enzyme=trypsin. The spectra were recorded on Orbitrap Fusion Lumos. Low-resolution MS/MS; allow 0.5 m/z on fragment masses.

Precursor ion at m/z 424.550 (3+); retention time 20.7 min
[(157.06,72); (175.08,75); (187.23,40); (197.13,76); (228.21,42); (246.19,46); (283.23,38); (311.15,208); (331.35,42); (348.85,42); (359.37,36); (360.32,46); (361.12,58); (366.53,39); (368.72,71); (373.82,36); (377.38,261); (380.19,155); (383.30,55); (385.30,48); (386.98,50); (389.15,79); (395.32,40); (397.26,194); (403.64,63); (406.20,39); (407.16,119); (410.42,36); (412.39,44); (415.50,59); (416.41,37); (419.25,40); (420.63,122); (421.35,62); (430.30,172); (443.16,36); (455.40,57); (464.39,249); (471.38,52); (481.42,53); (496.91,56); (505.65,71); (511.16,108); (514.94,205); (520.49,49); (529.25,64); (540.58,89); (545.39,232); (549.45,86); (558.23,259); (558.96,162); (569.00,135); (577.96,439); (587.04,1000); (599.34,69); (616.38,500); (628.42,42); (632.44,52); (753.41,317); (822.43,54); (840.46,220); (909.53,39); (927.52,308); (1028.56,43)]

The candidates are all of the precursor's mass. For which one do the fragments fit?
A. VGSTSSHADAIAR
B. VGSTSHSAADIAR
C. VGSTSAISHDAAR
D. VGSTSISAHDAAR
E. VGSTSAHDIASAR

A, namely VGSTSSHADAIAR.

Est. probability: 0.99
Identified fragments: y1 (175.08) | y2-18 (228.21) | y2 (246.19) | y3 (359.37) | y7^2 (377.38) | y8^2 (420.63) | y4 (430.30) | y9^2 (464.39) | y10^2 (514.94) | b12-18^2 (540.58) | y5 (545.39) | b12^2 or y11-18^2 (549.45) | y11^2 (558.23) | y12-18^2 (577.96) | y12^2 (587.04) | y6-17 (599.34) | y6 (616.38) | y7 (753.41) | y8-18 (822.43) | y8 (840.46) | y9 (927.52) | y10 (1028.56)